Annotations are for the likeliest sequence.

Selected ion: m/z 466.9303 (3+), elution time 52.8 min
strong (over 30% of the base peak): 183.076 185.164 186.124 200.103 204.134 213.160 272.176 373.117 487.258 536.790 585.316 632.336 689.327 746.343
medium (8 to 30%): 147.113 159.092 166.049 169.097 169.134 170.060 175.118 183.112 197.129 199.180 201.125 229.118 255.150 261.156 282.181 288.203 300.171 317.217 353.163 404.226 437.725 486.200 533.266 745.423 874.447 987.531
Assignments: 200.103 -> b2 | 689.327 -> y6 | 183.076 -> b2-NH3 | 186.124 -> y2-H2O | 204.134 -> y2 | 373.117 -> int. PC[Carbamidomethyl]D | 874.447 -> y7 | 317.217 -> y3 | 533.266 -> b9-NH3^2 | 437.725 -> y7^2 | 486.200 -> int. PC[Carbamidomethyl]DI | 987.531 -> y8 | 147.113 -> y1
Match: AQVLLK[Carbamidomethyl]PC[Carbamidomethyl]DIGK
Confidence: 75%
Measured neutral mass: 1397.769 Da

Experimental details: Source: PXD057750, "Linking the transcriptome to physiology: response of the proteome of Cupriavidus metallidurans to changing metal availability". Origin (species): Cupriavidus metallidurans CH34. The sample: medium: Tris-buffered mineral salt medium with sodium gluconate. Digestion enzyme: trypsin. Instrument: Orbitrap Exploris 480; fragmentation: HCD.